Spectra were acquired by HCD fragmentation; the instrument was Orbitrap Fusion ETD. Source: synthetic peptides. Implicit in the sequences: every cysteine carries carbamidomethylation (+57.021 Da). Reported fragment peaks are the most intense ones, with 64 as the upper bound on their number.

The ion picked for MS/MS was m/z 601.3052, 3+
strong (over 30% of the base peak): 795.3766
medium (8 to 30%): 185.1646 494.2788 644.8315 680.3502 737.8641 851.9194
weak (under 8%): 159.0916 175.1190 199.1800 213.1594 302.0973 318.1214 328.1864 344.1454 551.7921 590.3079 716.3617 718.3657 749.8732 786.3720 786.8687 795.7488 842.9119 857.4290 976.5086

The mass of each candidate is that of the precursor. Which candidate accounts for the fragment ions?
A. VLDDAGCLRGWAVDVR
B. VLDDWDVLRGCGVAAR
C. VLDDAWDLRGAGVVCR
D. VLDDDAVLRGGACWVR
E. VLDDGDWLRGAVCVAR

Option: C; peptide: VLDDAWDLRGAGVVCR. A count of matched b and y ions gives 8 for A, 7 for B, 12 for C, 7 for D and 7 for E.

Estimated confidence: 0.99
Matched peaks: 159.0916 -> immonium W | 175.1190 -> y1 | 185.1646 -> a2 | 213.1594 -> b2 | 302.0973 -> DDA internal | 318.1214 -> y2-NH3 | 328.1864 -> b3 | 344.1454 -> LDD internal | 494.2788 -> y9 2+ | 551.7921 -> y10 2+ | 590.3079 -> y5 | 644.8315 -> y11 2+ | 680.3502 -> y12 2+ | 718.3657 -> y7 | 737.8641 -> y13 2+ | 786.3720 -> y14-H2O 2+ | 786.8687 -> y14-NH3 2+ | 795.3766 -> y14 2+ | 842.9119 -> y15-H2O 2+ | 851.9194 -> y15 2+